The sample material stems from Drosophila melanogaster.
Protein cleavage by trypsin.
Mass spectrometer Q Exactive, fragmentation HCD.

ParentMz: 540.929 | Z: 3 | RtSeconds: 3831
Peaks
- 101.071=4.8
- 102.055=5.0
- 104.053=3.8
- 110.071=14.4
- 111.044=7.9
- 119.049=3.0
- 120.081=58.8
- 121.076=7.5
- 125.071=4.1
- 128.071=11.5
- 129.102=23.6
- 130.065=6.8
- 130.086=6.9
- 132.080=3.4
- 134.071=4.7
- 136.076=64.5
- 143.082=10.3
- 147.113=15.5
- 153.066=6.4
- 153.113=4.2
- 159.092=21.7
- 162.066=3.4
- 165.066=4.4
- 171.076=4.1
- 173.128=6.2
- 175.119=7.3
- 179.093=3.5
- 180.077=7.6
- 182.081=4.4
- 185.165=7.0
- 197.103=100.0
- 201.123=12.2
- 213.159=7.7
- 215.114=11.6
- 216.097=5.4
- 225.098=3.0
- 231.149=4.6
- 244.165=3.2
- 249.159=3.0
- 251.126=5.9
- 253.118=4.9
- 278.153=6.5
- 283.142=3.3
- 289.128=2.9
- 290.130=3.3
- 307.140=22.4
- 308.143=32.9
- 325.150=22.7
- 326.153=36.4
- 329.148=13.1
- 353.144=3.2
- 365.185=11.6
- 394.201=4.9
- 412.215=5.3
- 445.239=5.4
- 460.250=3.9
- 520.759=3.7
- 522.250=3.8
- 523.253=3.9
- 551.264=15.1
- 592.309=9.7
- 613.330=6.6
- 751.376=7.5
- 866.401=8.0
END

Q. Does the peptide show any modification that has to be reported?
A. No reportable modification.

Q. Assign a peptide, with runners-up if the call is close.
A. KTSQFYDSLWSMK
Reliability: 0.99

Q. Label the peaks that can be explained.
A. 136.076 (Y immonium) | 120.081 (F immonium) | 129.102 (y1-18) | 159.092 (b3^2) | 147.113 (y1) | 551.264 (y4) | 365.185 (y3) | 592.309 (b5) | 866.401 (y7) | 751.376 (y6) | 130.086 (y1-17) | 278.153 (y2) | 445.239 (b4) | 101.071 (Q immonium) | 104.053 (M immonium)

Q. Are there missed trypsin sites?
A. Missed after K1; count 1.

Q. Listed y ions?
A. y1, y2, y3, y4, y6 and y7.